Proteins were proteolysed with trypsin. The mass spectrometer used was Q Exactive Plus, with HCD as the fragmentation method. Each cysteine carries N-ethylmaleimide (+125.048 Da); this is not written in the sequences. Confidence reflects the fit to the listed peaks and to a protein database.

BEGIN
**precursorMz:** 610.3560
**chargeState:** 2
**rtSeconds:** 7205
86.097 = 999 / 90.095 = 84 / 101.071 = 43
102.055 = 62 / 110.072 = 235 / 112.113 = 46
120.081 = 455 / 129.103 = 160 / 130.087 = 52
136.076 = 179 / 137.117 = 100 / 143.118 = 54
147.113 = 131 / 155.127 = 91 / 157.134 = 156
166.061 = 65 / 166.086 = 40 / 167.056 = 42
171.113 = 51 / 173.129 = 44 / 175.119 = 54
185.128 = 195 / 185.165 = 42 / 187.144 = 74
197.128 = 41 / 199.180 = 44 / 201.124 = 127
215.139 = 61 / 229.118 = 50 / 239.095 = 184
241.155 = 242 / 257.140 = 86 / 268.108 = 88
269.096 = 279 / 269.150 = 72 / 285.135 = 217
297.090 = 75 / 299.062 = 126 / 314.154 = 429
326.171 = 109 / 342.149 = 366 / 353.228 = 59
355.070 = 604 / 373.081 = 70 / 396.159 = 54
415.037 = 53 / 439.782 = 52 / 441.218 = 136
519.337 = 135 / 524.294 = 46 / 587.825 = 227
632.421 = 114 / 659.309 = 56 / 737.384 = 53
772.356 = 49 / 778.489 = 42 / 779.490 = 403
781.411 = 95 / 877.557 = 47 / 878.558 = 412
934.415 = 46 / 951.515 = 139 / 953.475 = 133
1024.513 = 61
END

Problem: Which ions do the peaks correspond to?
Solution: {"y1 +K[Label:13C(6)15N(2)]": 155.127, "y3 +PT": 353.228, "y4 +R[Label:13C(6)15N(4)]": 519.337, "y5 +I": 632.421, "y6 +F": 779.490, "y7 +V": 878.558, "y7++": 439.782, "b2 +CI": 342.149, "b3 +V": 441.218, "y1-H2O": 137.117, "b8-H2O++": 524.294, "a2": 314.154, "immonium L/I": 86.097, "immonium F": 120.081}

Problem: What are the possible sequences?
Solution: CIVFIR[Label:13C(6)15N(4)]PTK[Label:13C(6)15N(2)]
Assignment confidence: high, 99%

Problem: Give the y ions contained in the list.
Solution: y1, y3, y4, y5, y6 and y7.

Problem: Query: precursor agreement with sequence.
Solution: Calculation gives m/z 610.3530, hence an error of +5.0 ppm.